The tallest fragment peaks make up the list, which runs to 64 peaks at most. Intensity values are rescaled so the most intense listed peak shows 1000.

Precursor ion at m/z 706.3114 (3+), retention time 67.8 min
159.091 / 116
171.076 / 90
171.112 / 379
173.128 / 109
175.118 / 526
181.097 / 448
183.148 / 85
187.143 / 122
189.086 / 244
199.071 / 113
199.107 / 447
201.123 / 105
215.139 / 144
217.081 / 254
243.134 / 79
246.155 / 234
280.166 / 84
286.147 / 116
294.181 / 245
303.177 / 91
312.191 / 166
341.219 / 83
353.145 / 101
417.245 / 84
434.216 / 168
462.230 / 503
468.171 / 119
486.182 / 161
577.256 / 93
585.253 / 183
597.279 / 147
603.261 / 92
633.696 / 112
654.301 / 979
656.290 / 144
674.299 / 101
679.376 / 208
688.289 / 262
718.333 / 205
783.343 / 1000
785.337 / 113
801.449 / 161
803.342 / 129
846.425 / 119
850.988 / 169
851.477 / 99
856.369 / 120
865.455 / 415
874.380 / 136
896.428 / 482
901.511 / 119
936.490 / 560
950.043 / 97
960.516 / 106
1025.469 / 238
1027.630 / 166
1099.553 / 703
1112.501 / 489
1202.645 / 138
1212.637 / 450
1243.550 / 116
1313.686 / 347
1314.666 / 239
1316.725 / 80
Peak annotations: 175.118 -> y1 +R, 303.177 -> y2 +Q, 434.216 -> y3 +M, 597.279 -> y4 +Y, 654.301 -> y5 +G, 783.343 -> y6 +E, 896.428 -> y7 +I, 1025.469 -> y8 +E, 1243.550 -> y10 +M[+15.9949]A, 217.081 -> b2 +ES, 603.261 -> b6, 674.299 -> b7 +A, 803.342 -> b8 +E, 874.380 -> b9 +A, 286.147 -> y2-NH3, 199.071 -> b2-H2O, 486.182 -> b5-H2O, 585.253 -> b6-H2O, 656.290 -> b7-H2O, 785.337 -> b8-H2O, 856.369 -> b9-H2O, 189.086 -> a2
Putative peptide: ESATDVAEAM[+15.9949]AEIEGYMQR 99%
Elemental formula: C86H137N23O35S2
Precursor mass error: +1.6 ppm
Explained intensity: 38%
Bond coverage: 13 of 18
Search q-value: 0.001
Precursor neutral mass: 2115.912 Da

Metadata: Recorded for this sample: organism: Dichocoenia stokesii; material: coral nubbin (tissue with skeleton). The peptides result from digestion with trypsin. Instrument: Orbitrap Fusion Lumos.